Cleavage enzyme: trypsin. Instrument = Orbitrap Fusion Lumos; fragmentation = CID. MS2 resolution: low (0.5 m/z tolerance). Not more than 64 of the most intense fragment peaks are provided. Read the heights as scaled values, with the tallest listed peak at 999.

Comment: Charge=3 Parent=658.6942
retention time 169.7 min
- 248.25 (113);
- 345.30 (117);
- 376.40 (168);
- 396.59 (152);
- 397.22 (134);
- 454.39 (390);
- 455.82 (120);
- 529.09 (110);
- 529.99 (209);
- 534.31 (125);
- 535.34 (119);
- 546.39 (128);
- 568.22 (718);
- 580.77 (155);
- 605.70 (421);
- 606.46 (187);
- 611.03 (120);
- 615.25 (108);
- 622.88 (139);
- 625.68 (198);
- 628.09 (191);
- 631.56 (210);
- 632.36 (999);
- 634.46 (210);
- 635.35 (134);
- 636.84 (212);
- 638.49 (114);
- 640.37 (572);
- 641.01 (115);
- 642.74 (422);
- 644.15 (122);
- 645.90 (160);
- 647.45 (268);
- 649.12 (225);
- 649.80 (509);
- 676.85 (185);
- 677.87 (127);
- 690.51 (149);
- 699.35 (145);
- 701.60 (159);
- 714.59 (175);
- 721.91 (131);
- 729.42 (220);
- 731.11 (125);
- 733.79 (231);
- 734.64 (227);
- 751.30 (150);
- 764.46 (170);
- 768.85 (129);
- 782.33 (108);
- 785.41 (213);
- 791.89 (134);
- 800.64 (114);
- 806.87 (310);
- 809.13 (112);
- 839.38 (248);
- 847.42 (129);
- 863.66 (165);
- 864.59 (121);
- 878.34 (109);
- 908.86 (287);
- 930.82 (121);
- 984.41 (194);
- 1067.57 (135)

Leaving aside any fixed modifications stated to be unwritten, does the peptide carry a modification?
Affirmative: a TMT 6/10/11-plex tag on the N-terminus and a TMT 6/10/11-plex tag on K13.

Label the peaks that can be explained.
| m/z | ion |
|---|---|
| 376.40 | y1 +K[+229.1629] |
| 454.39 | y5++ |
| 568.22 | y7++ +LD |
| 345.30 | b1 +[+229.1629]-D |
| 839.38 | b6 |
| 1067.57 | b8 +LD |
| 534.31 | b8++ |
| 721.91 | b11++ +DIF |

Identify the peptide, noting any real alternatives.
[+229.1629]-DQGPPDLDDIFRK[+229.1629]
Posterior probability: 99%

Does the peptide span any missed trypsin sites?
1, C-terminal to R12.

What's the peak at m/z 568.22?
That's y7++ at m/z 568.22, in other words the last 7 residues (LDDIFRK), charge 2+.

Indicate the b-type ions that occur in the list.
b1, b6, b8 and b11.